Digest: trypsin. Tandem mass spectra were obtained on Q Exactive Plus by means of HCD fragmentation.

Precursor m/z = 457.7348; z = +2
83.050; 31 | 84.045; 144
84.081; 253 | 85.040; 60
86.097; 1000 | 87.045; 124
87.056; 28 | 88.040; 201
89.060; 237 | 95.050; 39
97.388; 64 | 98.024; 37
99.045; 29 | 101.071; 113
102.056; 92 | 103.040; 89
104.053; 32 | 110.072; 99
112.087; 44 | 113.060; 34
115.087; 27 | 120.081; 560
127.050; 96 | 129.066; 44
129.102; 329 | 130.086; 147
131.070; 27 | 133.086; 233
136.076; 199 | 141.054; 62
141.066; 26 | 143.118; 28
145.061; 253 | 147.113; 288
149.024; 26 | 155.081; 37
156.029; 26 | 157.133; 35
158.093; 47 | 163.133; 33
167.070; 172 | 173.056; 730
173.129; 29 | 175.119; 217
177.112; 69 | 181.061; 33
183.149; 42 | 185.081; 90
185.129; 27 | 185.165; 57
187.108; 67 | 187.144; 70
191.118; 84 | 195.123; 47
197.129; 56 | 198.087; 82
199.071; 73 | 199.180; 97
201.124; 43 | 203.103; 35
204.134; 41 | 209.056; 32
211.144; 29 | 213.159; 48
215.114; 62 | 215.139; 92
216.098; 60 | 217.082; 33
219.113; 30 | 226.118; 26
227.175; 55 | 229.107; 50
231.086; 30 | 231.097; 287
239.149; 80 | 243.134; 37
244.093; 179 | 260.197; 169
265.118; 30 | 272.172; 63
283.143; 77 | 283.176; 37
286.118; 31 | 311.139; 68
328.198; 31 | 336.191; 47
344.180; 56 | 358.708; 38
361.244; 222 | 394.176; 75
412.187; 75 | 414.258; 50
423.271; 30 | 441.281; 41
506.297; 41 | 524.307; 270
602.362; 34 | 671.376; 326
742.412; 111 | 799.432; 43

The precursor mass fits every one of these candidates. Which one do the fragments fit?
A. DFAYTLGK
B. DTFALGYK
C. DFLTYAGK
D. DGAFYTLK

D, which is DGAFYTLK.

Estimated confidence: 99%
Peak assignments: 84.081 = K-17 immonium; 86.097 = L/I immonium; 88.040 = a1; 101.071 = internal GA-28; 120.081 = F immonium; 129.066 = internal GA; 129.102 = y1-18; 130.086 = y1-17; 136.076 = Y immonium; 145.061 = a2; 147.113 = y1; 173.056 = b2; 187.144 = internal TL-28; 191.118 = internal AF-28; 197.129 = internal TL-18; 215.139 = internal TL; 216.098 = a3; 219.113 = internal AF; 244.093 = b3; 260.197 = y2; 265.118 = internal YT; 283.143 = internal FY-28; 311.139 = internal FY; 336.191 = y5^2; 361.244 = y3; 394.176 = internal FYT-18; 412.187 = internal FYT; 506.297 = y4-18; 524.307 = y4; 671.376 = y5; 742.412 = y6; 799.432 = y7